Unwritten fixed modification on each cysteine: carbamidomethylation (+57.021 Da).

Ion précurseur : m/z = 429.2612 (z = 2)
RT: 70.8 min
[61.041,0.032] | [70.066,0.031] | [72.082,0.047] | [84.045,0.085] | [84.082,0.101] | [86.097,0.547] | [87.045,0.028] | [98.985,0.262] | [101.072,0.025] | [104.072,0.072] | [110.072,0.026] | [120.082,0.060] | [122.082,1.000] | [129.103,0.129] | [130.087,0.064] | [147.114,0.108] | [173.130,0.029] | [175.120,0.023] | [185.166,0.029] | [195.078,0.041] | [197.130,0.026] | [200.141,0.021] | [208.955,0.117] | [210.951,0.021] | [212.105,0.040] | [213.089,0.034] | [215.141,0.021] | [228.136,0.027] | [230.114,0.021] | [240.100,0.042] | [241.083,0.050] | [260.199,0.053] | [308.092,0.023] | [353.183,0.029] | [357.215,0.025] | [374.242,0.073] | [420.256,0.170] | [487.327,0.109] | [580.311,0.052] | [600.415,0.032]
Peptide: QEILNLK
Match confidence: 0.99
Formula: C38H68N10O12 | Error: +7.0 ppm | Intensity explained: 46% | Cleavages seen: 5 of 6 | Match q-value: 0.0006 | Order not fixed by the main ion series: Q1-E2
Explained peaks: 86.097 (immonium L/I), 420.256 (precursor-H2O++), 129.103 (y1-H2O), 487.327 (y4), 147.114 (y1), 84.082 (immonium K-NH3), 84.045 (immonium E-H2O), 374.242 (y3), 130.087 (y1-NH3), 260.199 (y2), 580.311 (b5-H2O), 241.083 (b2-NH3), 240.100 (b2-H2O), 600.415 (y5), 353.183 (b3-H2O), 357.215 (y3-NH3), 101.072 (a1), 230.114 (a2)

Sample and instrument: Species listed for the study: Ixodes scapularis and Oryctolagus cuniculus. The proteins were cleaved with trypsin. The data come from Q Exactive HF.